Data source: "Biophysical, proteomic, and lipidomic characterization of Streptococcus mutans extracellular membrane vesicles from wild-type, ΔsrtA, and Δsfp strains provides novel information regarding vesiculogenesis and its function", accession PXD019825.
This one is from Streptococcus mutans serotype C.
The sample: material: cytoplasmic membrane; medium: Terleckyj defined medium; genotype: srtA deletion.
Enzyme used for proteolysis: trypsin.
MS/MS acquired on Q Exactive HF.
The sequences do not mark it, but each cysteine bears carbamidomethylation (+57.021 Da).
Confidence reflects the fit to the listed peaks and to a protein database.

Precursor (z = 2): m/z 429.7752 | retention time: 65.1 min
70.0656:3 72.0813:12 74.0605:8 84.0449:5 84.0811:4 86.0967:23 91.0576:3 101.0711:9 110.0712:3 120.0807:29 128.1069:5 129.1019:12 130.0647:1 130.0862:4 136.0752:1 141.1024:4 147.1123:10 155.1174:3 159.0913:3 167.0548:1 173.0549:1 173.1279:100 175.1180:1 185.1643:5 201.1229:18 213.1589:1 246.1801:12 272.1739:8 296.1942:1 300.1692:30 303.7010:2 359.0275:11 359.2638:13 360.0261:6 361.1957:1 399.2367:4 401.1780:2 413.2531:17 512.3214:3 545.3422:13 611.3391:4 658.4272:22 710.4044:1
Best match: TVIWLVK
Probability correct: 99%
Other possibilities: none found
Theoretical neutral mass: 857.5375 Da | Mass error: -1.9 ppm | Explained intensity: 77% | Source protein: DUF3592 domain-containing protein (IGS65_003265, A0AAX1K490) | Position in protein: 75-81 | Protein's organism: Streptococcus mutans | Neutral mass: 857.536 Da | Order not fixed by the main ion series: T1-V2
Peak labels: imm V = 72.0813 | a1 = 74.0605 | imm K-NH3 = 84.0811 | imm L/I = 86.0967 | y1-H2O = 129.1019 | y1-NH3 = 130.0862 | y1 = 147.1123 | imm W = 159.0913 | a2 = 173.1279 | VI-CO internal = 185.1643 | b2 = 201.1229 | VI internal = 213.1589 | y2 = 246.1801 | IW-CO internal = 272.1739 | b3-H2O = 296.1942 | IW internal = 300.1692 | y3 = 359.2638 | VIW internal = 399.2367 | IWL internal = 413.2531 | VIWL internal = 512.3214 | y4 = 545.3422 | y5 = 658.4272